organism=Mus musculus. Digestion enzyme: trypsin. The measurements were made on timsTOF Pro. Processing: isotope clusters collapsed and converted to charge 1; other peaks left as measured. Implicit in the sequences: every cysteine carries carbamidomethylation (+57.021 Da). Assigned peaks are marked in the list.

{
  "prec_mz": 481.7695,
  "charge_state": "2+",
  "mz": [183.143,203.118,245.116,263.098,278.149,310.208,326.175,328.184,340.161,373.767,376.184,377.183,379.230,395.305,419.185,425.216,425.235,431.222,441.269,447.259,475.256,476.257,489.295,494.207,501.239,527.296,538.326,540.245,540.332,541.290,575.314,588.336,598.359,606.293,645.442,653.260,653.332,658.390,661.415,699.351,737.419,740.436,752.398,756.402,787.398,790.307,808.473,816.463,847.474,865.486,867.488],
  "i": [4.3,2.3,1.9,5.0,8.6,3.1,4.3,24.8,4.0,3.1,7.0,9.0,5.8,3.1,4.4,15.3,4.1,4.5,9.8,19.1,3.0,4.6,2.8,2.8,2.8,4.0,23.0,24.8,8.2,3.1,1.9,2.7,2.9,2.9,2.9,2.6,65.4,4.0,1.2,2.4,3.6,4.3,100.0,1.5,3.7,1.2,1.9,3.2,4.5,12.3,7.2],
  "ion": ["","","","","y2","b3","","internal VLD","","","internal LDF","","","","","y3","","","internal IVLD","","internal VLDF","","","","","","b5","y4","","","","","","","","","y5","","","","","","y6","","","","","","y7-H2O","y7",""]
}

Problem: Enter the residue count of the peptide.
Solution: Residue count: 8.

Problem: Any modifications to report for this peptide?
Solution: No, none to report.

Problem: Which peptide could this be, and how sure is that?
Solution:
  PIVLDFMK (confidence 99%)

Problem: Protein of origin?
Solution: Sperm acrosome-associated protein 9 (Spaca9, Q7TPM5), residues 142 to 149.

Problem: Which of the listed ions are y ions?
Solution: y2, y3, y4, y5, y6 and y7.

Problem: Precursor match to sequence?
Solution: That is an error of -6.5 ppm, since the calculated m/z is 481.7726.

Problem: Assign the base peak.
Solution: The ion y6 accounts for m/z 752.398: the last 6 residues (VLDFMK), charge 1+.